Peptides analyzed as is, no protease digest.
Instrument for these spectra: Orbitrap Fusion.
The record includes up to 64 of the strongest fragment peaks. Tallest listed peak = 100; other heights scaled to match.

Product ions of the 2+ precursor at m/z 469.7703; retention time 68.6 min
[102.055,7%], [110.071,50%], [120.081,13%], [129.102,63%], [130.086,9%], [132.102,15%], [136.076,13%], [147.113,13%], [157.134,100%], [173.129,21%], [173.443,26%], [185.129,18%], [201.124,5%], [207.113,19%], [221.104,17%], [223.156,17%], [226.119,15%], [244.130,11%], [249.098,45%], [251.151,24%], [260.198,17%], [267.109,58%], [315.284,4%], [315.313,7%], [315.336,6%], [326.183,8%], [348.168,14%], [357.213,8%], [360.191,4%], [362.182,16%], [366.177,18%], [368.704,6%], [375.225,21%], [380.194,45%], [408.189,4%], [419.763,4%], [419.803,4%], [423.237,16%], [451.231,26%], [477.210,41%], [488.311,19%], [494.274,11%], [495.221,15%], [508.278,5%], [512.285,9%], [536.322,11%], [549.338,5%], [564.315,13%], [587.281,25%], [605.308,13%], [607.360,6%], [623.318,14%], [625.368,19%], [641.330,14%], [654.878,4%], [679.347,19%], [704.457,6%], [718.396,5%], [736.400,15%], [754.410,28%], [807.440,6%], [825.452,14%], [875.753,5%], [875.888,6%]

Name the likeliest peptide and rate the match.
AIEHLDKI
Match confidence: secure

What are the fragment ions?
157.13: a2 | 110.07: H immonium | 380.19: IEH internal | 754.41: y6 | 451.23: b4 | 375.23: y3 | 625.37: y5 | 488.31: y4 | 679.35: b6 | 366.18: HLD internal | 185.13: b2 | 260.20: y2 | 362.18: IEH-18 internal | 423.24: a4 | 736.40: y6-18 | 226.12: b4(2+) | 132.10: y1 | 495.22: EHLD internal | 564.32: b5 | 536.32: a5 | 494.27: HLDK internal | 357.21: y3-18 | 102.06: E immonium | 807.44: b7 | 368.70: y6-18(2+) | 607.36: y5-18

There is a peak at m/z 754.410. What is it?
At m/z 754.410: y6, corresponding to the last 6 residues (EHLDKI), charge 1+.